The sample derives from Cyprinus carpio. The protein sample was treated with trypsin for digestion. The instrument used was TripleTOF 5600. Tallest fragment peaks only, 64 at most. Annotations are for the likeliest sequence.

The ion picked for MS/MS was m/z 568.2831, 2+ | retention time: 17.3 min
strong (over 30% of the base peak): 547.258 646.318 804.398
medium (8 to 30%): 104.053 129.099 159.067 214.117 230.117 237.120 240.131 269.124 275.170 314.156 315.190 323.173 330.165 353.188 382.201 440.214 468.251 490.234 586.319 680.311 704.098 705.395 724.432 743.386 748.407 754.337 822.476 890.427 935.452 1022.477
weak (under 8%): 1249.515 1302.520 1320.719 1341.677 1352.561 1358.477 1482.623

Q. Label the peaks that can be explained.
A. y_7 = 547.258; y_10 +SAV = 804.398; y_11 +M = 935.452; y_12 +S = 1022.477; b_5 = 490.234; b_7 +VG = 646.318; b_3-H2O = 314.156; internal VGG = 214.117; immonium M = 104.053

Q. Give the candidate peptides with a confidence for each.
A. LSMSAVGGGGGSR
Certainty: 99%
Other possibilities: -